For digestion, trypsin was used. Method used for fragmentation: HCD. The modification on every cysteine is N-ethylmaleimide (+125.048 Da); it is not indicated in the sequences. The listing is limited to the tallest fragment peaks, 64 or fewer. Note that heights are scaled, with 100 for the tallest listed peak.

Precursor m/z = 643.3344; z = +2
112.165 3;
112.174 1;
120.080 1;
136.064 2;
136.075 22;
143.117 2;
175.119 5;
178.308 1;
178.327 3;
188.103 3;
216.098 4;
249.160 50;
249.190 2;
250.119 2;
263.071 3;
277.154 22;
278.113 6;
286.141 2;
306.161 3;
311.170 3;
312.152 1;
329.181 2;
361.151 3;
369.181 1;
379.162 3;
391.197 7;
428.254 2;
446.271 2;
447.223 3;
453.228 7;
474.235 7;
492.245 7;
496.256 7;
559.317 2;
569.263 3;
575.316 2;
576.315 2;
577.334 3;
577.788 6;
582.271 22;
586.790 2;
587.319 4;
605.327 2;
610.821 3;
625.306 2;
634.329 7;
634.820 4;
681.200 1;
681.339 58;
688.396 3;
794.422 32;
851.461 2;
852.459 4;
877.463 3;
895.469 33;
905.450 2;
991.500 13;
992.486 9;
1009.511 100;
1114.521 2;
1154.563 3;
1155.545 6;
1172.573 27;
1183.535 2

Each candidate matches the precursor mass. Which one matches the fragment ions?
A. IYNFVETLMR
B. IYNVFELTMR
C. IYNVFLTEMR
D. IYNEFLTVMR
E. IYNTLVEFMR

E.

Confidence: confident, 99%
Identified fragments: y8 at 1009.51, y5 at 681.34, a2 at 249.16, y7 at 895.47, y6 at 794.42, y9 at 1172.57, y4 at 582.27, Y immonium at 136.08, b2 at 277.15, y8-H2O at 991.50, y8-NH3 at 992.49, y3 at 453.23, y8-H2O(2+) at 496.26, parent-H2O(2+) at 634.33, b4 at 492.25, b3 at 391.20, b4-H2O at 474.24, y9-H2O(2+) at 577.79, internal YN at 278.11, y9-NH3 at 1155.55, y1 at 175.12, internal NT at 216.10, b5-H2O at 587.32, parent-NH3(2+) at 634.82, y9-H2O at 1154.56, internal NTL-H2O at 311.17, internal YNT-H2O at 361.15, y2 at 306.16, internal YNT at 379.16, y7-H2O at 877.46, internal NT-CO at 188.10, a5 at 577.33, b5 at 605.33, y9(2+) at 586.79, internal NTL at 329.18, internal YN-CO at 250.12, F immonium at 120.08